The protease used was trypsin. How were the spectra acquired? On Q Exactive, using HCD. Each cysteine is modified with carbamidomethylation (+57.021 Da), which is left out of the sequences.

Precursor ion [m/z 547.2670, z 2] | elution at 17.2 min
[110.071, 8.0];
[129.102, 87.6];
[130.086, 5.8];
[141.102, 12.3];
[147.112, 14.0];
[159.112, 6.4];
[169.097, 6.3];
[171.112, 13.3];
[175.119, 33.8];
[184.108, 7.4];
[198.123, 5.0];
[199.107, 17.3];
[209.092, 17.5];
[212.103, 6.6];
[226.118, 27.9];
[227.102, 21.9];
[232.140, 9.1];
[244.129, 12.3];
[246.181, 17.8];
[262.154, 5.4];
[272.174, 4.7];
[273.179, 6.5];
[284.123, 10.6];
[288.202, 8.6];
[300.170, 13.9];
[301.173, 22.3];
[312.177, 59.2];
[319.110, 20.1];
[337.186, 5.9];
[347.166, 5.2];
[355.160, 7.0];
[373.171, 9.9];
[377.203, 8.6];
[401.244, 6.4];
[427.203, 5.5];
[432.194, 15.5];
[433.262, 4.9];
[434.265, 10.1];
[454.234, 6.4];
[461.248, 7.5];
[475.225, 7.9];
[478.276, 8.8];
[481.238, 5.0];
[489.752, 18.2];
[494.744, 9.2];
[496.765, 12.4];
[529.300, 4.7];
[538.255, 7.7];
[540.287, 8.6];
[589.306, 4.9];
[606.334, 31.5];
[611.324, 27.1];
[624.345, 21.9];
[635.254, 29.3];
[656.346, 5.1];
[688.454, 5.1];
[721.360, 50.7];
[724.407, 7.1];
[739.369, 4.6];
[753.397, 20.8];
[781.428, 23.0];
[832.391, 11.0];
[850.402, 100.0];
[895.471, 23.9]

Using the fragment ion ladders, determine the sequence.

Taking the precursor at m/z 547.2670 with its charge of 2+, we get a neutral mass of 1092.519 Da.

y series (read from the C-terminus; start 19.018, water plus a proton):
y1 175.119: +156.101 = R
y2 288.202: +113.083 = L/I
y3 478.276: +190.074 = W(+3.99)
y4 606.334: +128.058 = Q
y5 721.360: +115.026 = D
y6 850.402: +129.042 = E
Beyond the last y ion, up to the whole peptide (MH+): 243.12 = a gap that fits D + K, or R + S (order open)

b series, read from the N-terminus, starting from a proton (1.007):
b2 244.129: +243.122 = a gap that fits D + K, or R + S (order open)
b3 373.171: +129.042 = E

So far the sequence reads (243.122 Da)EDQW(kyn)LR, with masses in place of the unread parts. Leu and Ile weigh the same, so both are written L.

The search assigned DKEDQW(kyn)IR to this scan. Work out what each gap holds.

DK accounts for the 243.122 gap (calc. 243.122).
Calculated mass 1092.520 Da; observed 1092.519 Da.

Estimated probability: 90%
Matched peaks:
175.119  y1
288.202  y2
478.276  y3
606.334  y4
721.360  y5
850.402  y6
489.752  y7(2+)
244.129  b2
373.171  b3
461.248  y3-NH3
589.306  y4-NH3
832.391  y6-H2O
481.238  y7-NH3(2+)
226.118  b2-H2O
227.102  b2-NH3
355.160  b3-H2O
538.255  parent-H2O(2+)